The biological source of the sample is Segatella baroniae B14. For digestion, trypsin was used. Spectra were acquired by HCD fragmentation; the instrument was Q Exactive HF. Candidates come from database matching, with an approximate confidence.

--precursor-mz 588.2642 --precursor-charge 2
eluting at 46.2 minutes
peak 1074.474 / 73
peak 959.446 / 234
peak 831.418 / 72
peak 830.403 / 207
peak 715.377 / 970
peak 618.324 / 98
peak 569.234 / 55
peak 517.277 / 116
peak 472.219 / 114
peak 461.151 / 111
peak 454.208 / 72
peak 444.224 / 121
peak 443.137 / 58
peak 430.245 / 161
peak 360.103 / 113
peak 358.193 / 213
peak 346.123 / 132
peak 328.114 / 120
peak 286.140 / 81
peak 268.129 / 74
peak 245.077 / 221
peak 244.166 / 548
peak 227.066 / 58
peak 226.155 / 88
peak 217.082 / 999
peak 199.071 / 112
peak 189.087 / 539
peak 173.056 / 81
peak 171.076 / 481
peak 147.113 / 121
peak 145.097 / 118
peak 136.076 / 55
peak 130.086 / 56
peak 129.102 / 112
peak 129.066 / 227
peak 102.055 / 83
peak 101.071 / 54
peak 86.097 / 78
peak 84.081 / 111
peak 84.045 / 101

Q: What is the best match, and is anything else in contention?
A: TDEDPTSWPK (0.99)

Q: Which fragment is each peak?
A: 84.045 is immonium E-H2O | 84.081 is immonium K-NH3 | 102.055 is immonium E | 129.102 is y1-H2O | 130.086 is y1-NH3 | 147.113 is y1 | 189.087 is a2 | 199.071 is b2-H2O | 217.082 is b2 | 226.155 is y2-H2O | 227.066 is int. DE-H2O | 244.166 is y2 | 245.077 is int. DE | 268.129 is int. PTS-H2O | 286.140 is int. PTS | 328.114 is b3-H2O | 346.123 is b3 | 358.193 is y6^2+ | 360.103 is int. DED | 430.245 is y3 | 443.137 is b4-H2O | 461.151 is b4 | 472.219 is int. PTSW | 517.277 is y4 | 618.324 is y5 | 715.377 is y6 | 830.403 is y7 | 959.446 is y8 | 1074.474 is y9

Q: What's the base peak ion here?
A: At m/z 217.082 the ion is b2, which denotes the first 2 residues (TD), charge 1+.